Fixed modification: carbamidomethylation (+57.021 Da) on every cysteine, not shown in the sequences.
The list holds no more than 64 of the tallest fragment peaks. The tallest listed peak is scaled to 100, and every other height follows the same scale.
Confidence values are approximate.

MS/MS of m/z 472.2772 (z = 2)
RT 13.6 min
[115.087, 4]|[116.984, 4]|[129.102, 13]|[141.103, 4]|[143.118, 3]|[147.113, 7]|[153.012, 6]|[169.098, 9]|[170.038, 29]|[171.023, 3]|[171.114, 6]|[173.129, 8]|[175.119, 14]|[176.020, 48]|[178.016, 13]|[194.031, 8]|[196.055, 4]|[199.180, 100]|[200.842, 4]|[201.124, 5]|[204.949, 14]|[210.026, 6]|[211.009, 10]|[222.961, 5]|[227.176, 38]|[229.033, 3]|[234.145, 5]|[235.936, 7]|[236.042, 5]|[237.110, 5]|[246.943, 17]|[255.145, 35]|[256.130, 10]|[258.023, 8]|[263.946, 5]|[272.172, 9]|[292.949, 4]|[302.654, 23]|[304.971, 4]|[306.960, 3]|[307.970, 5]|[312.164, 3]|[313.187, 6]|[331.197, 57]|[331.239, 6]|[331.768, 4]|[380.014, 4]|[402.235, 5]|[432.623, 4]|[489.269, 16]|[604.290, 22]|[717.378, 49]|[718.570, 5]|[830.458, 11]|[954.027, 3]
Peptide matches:
#1 LLLDSAPSK, 0.99
Molecular formula: C42H74N10O14; Share of listed intensity explained: 53%; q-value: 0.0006; Precursor neutral mass: 942.540 Da
Peaks accounted for:
129.102	y1-H2O
141.103	internal AP-CO
147.113	y1
169.098	internal AP
199.180	a2
227.176	b2
234.145	y2
256.130	internal SAP
302.654	y6++
313.187	y3-H2O
331.197	y3
402.235	y4
489.269	y5
604.290	y6
717.378	y7
830.458	y8

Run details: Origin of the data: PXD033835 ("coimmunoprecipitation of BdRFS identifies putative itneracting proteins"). Origin (species): Brachypodium distachyon. Sample conditions: material: leaf; health: healthy; extract: co-immunoprecipitation eluate, in-gel trypsin digest. The peptides result from digestion with trypsin. The instrument was Q Exactive HF, and the fragmentation method was HCD.